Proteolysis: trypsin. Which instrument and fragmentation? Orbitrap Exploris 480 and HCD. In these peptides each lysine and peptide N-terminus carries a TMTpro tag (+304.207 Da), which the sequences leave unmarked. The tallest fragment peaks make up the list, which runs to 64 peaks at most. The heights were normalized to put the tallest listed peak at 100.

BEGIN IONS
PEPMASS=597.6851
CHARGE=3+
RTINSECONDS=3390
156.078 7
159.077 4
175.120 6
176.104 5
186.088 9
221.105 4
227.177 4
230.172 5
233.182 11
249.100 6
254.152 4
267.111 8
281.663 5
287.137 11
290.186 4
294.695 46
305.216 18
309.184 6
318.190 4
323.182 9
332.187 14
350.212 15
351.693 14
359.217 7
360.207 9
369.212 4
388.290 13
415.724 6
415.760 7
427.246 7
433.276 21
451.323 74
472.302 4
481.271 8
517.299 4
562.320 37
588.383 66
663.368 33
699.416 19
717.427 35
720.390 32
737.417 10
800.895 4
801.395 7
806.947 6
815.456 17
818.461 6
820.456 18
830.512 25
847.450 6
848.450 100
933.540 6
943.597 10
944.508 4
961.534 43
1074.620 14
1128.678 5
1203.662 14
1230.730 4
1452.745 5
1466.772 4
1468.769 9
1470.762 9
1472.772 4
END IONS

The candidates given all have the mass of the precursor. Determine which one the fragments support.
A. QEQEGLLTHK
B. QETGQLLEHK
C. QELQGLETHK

Best fit: B
Tally of matched b and y ions: 6 for A, 18 for B and 7 for C.

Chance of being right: 99%
Fragment annotation: {"159.077": "int. TG", "186.088": "int. GQ", "227.177": "int. LL", "249.100": "int. EH-H2O", "267.111": "int. EH", "287.137": "int. TGQ", "294.695": "y2^2", "305.216": "whole tag", "350.212": "y3-H2O^2", "359.217": "y3^2", "415.760": "y4^2", "433.276": "b1", "451.323": "y1", "472.302": "y5^2", "562.320": "b2", "588.383": "y2", "663.368": "b3", "699.416": "y3-H2O", "717.427": "y3", "720.390": "b4", "820.456": "a5", "830.512": "y4", "848.450": "b5", "933.540": "a6", "943.597": "y5", "944.508": "b6-NH3", "961.534": "b6", "1074.620": "b7", "1128.678": "y7", "1203.662": "b8"}